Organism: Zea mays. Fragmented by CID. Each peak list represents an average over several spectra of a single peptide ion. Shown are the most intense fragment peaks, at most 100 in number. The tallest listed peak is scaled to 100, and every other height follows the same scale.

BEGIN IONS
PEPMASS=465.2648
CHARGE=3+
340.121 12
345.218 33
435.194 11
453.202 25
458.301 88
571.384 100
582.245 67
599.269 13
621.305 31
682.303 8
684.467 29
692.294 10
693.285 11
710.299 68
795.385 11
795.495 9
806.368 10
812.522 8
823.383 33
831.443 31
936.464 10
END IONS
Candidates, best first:
- HDSIEQLLLLGR [confident]
Molecular formula: C61H104N18O19 | Share of listed intensity explained: 85% | Backbone bonds with an ion: 7 of 11 | Order not shown by the fragments: H1-S3, L10-R12
Assigned peaks: 340.121 = b3; 345.218 = y3; 435.194 = b4-H2O; 453.202 = b4; 458.301 = y4; 571.384 = y5; 582.245 = b5; 682.303 = a6; 684.467 = y6; 692.294 = b6-H2O; 710.299 = b6; 795.385 = a7; 795.495 = y7-NH3; 812.522 = y7; 823.383 = b7; 936.464 = b8